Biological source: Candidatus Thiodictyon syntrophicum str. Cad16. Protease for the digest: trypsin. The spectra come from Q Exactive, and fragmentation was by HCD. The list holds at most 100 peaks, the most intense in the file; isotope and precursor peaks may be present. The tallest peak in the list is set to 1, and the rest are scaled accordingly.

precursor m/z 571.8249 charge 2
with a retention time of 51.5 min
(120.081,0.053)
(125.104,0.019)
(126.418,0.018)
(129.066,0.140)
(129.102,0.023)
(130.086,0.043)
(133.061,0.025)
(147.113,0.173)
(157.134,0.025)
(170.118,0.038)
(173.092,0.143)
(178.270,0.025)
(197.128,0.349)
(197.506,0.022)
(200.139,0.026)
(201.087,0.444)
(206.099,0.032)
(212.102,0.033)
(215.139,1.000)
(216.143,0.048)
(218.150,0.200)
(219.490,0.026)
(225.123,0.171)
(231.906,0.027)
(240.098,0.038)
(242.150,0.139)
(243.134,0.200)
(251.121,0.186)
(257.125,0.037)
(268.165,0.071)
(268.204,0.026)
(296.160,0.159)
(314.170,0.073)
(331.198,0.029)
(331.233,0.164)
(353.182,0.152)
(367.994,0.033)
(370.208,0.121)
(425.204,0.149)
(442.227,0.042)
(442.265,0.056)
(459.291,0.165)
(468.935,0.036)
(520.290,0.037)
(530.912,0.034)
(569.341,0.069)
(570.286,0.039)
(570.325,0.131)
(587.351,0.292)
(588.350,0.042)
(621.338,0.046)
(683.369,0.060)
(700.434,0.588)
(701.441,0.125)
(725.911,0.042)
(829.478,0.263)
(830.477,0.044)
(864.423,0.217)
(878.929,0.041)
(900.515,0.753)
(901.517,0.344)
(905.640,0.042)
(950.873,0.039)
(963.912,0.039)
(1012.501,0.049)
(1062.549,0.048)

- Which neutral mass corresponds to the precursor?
  The calculation (m/z − 1.00728) × 2 returns 1141.635 Da.

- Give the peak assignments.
  y1: 147.11
y2: 218.15
y3: 331.23
y4: 459.29
y5: 587.35
y6: 700.43
y7: 829.48
y8: 900.52
b2: 243.13
b3: 314.17
y1-H2O: 129.10
y1-NH3: 130.09
y2-H2O: 200.14
y4-NH3: 442.27
b2-H2O: 225.12
b3-H2O: 296.16
b4-H2O: 425.20
a2: 215.14
int. AE-CO: 173.09
int. AE: 201.09
int. LQ: 242.15
int. QQ: 257.13
int. LQQ: 370.21
int. AELQ: 442.23
a2 13C: 216.14
y5 13C: 588.35
y6 13C: 701.44
y7 13C: 830.48
y8 13C: 901.52

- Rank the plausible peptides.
  EIAELQQLAK
Match confidence: near certain, 99%

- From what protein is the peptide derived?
  Pyruvate, phosphate dikinase (THSYN_04510, A0A2K8U4G1), residues 641 to 650.

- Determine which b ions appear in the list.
  b2 and b3.

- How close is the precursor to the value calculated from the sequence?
  The mass error is +0.8 ppm, as the calculated m/z is 571.8244.